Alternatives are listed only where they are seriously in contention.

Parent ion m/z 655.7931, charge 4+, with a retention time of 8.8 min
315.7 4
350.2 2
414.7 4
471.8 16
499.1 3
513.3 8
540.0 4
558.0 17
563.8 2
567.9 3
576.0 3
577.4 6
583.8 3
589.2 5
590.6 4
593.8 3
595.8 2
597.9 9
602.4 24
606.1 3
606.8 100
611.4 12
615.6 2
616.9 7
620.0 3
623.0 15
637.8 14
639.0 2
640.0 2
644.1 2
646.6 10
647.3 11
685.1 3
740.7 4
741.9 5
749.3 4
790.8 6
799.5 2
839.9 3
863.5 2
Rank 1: [+229.1629]-REDS[+79.9663]EVQNES[+79.9663]DGHTDRK[+229.1629]
Match confidence: probable
Chemical formula: C93[13C]8H166N30[15N]2O45P2
Intensity explained: 20%
Bond coverage: 2 of 16
Organism: Mus musculus
Assigned peaks:
y3	647.3
y6 2+	471.8
y8-H3PO4 2+	563.8
y13-H3PO4 2+	863.5
b4-H3PO4 2+	350.2
b5-H3PO4 2+	414.7
b11-H3PO4 2+	790.8
a3	602.4

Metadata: Derived from Mus musculus. Experimental condition: strain: Collaborative Cross strains (mixed in multiplex); material: liver; treatment: fasted 6 hours; extract: Fe-NTA phosphopeptide enrichment; multiplexed samples: male and female mice of 58 Collaborative Cross strains plus pooled reference. Digestion of the proteins employed trypsin. The technique used to fragment the peptides was CID. Low-resolution MS/MS; allow 0.5 m/z on fragment masses.